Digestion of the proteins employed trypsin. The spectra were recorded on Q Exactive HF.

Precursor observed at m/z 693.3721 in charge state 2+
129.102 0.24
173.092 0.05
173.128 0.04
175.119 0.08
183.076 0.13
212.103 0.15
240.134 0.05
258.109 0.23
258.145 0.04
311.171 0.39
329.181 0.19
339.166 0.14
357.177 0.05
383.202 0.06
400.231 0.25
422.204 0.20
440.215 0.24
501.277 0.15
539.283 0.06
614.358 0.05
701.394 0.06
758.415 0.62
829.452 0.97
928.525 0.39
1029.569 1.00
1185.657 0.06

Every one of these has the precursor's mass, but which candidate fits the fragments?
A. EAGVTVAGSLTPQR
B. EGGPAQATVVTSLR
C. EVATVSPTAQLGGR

Candidate A, EAGVTVAGSLTPQR.

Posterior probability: 99%
Peak assignments: y1+ (175.119), y3+ (400.231), y4+ (501.277), y5+ (614.358), y6+ (701.394), y7+ (758.415), y8+ (829.452), y9+ (928.525), y10+ (1029.569), y12+ (1185.657), b3+ (258.109), b4+ (357.177), y3-NH3+ (383.202), b2-H2O+ (183.076), b4-H2O+ (339.166), b5-H2O+ (440.215), b6-H2O+ (539.283), a2+ (173.092), a4+ (329.181), int(GVT-H2O) (240.134), int(GVT) (258.145)